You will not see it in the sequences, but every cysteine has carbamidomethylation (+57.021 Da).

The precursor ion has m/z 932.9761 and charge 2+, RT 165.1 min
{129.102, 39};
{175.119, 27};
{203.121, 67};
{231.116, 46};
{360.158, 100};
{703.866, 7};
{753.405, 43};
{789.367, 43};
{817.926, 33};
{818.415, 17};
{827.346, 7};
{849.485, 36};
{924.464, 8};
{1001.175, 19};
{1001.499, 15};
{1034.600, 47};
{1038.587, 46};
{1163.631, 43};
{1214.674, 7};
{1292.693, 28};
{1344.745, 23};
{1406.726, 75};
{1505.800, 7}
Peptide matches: {"MVEVNEEGKEALTLFR": "almost certain, 99%"}
Mods: none; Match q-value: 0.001; Protein: Pseudouridine synthase (rluC, A0A140FW35); Taxon: Pseudomonas putida; Neutral mass: 1863.938 Da; Residues the ladder does not order: M1-V2, G8-K9, E10-F15
Assignments:
  360.158 b3
  1406.726 y12
  203.121 a2
  1034.600 y9
  231.116 b2
  1163.631 y10
  753.405 y13 2+
  849.485 y7
  817.926 y14 2+
  1292.693 y11
  175.119 y1
  924.464 parent-NH3 2+
  1505.800 y13
  703.866 y12 2+

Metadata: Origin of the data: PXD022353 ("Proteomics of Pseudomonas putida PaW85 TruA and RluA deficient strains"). The sample was prepared from Pseudomonas putida KT2440. Protease: trypsin. The measurements were made on LTQ Orbitrap XL.